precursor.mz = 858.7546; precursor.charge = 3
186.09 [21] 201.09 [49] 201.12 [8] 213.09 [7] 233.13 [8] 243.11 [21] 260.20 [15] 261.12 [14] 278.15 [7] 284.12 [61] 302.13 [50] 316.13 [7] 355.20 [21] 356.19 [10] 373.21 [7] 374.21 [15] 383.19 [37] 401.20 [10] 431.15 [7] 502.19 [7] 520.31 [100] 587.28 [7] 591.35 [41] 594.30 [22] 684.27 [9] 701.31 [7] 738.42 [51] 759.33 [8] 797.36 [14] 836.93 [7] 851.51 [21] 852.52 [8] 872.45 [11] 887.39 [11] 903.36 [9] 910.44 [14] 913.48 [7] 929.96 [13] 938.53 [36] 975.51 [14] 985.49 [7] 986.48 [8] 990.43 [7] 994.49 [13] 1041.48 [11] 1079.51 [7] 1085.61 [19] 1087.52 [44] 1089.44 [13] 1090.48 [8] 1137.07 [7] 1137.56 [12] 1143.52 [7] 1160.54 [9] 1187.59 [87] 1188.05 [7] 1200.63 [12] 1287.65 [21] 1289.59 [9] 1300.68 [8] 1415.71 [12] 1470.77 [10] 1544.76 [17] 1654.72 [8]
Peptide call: AETVWEDAKEQSDFSLFAPYLK (99%)
Theoretical neutral mass: 2573.2326 Da
Error: +3.6 ppm
Backbone bonds with an ion: 18 of 21
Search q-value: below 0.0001
Source protein: Metal-dependent carboxypeptidase (BATR1942_08895, A0ABN3ZD92)
Position in protein: 113-134
Species: Bacillus atrophaeus
Residues the ladder does not order: A1-E2, P19-Y20, L21-K22
Interpreted peaks:
186.09 [21][?] 201.09 [49][b2] 201.12 [8][?] 213.09 [7][?] 233.13 [8][PY-CO internal] 243.11 [21][?] 260.20 [15][y2] 261.12 [14][PY internal] 278.15 [7][?] 284.12 [61][b3-H2O] 302.13 [50][b3] 316.13 [7][WE internal] 355.20 [21][?] 356.19 [10][?] 373.21 [7][a4] 374.21 [15][PYL internal] 383.19 [37][b4-H2O] 401.20 [10][b4] 431.15 [7][WED internal] 502.19 [7][WEDA internal] 520.31 [100][y4] 587.28 [7][b5] 591.35 [41][y5] 594.30 [22][?] 684.27 [9][?] 701.31 [7][?] 738.42 [51][y6] 759.33 [8][?] 797.36 [14][?] 836.93 [7][y14++] 851.51 [21][y7] 852.52 [8][?] 872.45 [11][y15++] 887.39 [11][?] 903.36 [9][?] 910.44 [14][?] 913.48 [7][?] 929.96 [13][y16++] 938.53 [36][y8] 975.51 [14][?] 985.49 [7][?] 986.48 [8][?] 990.43 [7][?] 994.49 [13][y17++] 1041.48 [11][?] 1079.51 [7][?] 1085.61 [19][y9] 1087.52 [44][y18++] 1089.44 [13][?] 1090.48 [8][?] 1137.07 [7][y19++] 1137.56 [12][y19++ iso1] 1143.52 [7][?] 1160.54 [9][?] 1187.59 [87][y20++] 1188.05 [7][?] 1200.63 [12][y10] 1287.65 [21][y11] 1289.59 [9][?] 1300.68 [8][?] 1415.71 [12][y12] 1470.77 [10][?] 1544.76 [17][y13] 1654.72 [8][?]

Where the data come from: The sample under study is from Bacillus atrophaeus ATCC 9372. Proteolysis: trypsin. MS/MS acquired on Q Exactive HF.